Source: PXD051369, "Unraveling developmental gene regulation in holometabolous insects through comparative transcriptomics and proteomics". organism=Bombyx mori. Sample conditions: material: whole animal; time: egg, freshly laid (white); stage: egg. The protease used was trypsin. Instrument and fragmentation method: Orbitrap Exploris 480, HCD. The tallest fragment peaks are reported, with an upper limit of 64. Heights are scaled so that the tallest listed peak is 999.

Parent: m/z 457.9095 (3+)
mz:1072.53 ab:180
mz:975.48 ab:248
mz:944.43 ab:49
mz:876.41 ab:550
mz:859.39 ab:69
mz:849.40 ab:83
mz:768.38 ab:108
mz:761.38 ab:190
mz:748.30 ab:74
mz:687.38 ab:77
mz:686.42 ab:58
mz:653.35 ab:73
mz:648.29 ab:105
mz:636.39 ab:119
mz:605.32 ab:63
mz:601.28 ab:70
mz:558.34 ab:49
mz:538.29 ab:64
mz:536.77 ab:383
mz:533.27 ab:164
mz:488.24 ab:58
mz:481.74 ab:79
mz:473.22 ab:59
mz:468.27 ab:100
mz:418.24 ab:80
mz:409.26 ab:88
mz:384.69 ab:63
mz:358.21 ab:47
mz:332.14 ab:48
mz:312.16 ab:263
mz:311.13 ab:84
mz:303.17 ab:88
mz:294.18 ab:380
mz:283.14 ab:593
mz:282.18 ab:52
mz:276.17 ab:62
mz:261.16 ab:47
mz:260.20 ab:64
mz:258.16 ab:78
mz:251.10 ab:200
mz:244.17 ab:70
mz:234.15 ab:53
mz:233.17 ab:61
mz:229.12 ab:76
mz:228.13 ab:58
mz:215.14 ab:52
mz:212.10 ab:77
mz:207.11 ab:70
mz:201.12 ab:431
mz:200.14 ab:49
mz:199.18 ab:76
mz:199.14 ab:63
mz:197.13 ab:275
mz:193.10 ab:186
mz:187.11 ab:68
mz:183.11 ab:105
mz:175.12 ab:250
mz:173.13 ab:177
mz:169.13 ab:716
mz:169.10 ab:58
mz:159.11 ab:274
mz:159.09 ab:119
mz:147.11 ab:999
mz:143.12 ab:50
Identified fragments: y1 = 147.11, a2 = 173.13, b2-H2O = 183.11, b2 = 201.12, b3-H2O = 282.18, int(PVD) = 312.16, y3 = 418.24, y8 2+ = 488.24, y4 = 533.27, y9 2+ = 536.77, y5 = 648.29, y6 = 761.38, y7 = 876.41, y8 = 975.48, y9 = 1072.53
Best match: ISVPVDLN[Deamidated]DRDK
How sure: firm, 99%
Competing matches: nothing close
PTMs: deamidation on N8
Intensity explained: 41%
Bond coverage: 9 of 11
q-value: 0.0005
Source protein: T-complex protein 1 subunit gamma (101744569, A0A8R1WM51)
Protein positions: 141-152
Organism: Bombyx mori